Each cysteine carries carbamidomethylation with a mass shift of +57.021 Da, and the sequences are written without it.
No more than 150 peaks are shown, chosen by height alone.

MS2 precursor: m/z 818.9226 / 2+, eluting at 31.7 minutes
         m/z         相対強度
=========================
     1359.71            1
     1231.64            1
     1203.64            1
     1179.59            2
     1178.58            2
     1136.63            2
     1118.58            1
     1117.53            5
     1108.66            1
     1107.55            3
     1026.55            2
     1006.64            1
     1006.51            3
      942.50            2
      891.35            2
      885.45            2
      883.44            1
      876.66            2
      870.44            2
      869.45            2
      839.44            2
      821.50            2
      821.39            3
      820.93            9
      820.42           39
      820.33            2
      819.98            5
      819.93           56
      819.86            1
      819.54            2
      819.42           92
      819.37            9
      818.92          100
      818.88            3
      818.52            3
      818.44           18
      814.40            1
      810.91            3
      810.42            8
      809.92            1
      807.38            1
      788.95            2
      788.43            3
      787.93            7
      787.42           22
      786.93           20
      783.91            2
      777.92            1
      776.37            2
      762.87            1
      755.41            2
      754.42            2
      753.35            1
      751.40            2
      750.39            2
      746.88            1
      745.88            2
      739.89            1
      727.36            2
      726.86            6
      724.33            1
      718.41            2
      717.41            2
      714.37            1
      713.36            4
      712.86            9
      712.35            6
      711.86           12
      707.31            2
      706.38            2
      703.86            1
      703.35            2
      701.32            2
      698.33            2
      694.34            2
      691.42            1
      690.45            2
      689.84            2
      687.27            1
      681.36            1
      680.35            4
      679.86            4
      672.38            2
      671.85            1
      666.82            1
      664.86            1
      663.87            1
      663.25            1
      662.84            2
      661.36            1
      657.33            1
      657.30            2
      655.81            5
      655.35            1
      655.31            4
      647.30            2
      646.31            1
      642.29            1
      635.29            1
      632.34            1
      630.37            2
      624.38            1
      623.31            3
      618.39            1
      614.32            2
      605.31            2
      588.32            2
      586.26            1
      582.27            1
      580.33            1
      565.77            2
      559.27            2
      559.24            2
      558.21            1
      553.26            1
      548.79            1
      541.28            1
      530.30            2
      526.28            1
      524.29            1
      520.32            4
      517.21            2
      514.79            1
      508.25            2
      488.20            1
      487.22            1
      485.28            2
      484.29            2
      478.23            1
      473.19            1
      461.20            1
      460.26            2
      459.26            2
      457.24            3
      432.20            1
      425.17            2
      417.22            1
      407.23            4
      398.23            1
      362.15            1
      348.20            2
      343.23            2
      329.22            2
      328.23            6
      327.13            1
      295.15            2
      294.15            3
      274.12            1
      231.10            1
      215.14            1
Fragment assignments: y2 +M(+15.99)K at 294.15, y3 +L at 407.23, y4 +L at 520.32, y6 +YA at 754.42, y7 +D at 869.45, y8 +H at 1006.51, y9 +T at 1107.55, y10 +A at 1178.58, y11^2 +M at 655.31, y12^2 +I at 711.86, b2 +TI at 215.14, b3 +I at 328.23, b4 +M at 459.26, b5 +A at 530.30, b8 +THD at 883.44, b10 +YA at 1117.53, b10^2 at 559.27, b13^2 +LLM(+15.99) at 745.88, y3-64 at 343.23, y11-18^2 at 646.31, y12-64^2 at 679.86, y12-17^2 at 703.35, b7-18 at 750.39, parent-64^2 at 786.93, parent-18^2 at 809.92, parent-17^2 at 810.42, parent^2 at 818.92, internal THDY at 517.21, y11^2+i at 655.81, y12-17^2+i at 703.86, b7-18+i at 751.40, y6+i at 755.41, parent-64^2+i at 787.42, parent-64^2+2i at 787.93, parent-64^2+3i at 788.43, parent-17^2+i at 810.91, parent^2+i at 819.42, parent^2+2i at 819.93, y10+i at 1179.59
Peptide matches:
1. TIIMATHDYALLM(+15.99)K [0.85]
2. TILMATHDYALLM(+15.99)K [0.15]
PTMs: oxidation on M13; Formula: C73H121N17O21S2; Precursor mass error: -3.5 ppm; Bonds covered: 11 of 13; Residues whose order the peaks leave open: T1-I2, Y9-A10

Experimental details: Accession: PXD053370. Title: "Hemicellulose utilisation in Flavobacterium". Species: Flavobacterium sp. F52. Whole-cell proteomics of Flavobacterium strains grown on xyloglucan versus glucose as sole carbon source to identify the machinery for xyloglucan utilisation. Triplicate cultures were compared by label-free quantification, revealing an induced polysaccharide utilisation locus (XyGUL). The sample: strain: DSM2064 (UW101); material: whole cells; medium: minimal A medium with xyloglucan. Proteins were digested with trypsin. Data acquired on Orbitrap Fusion.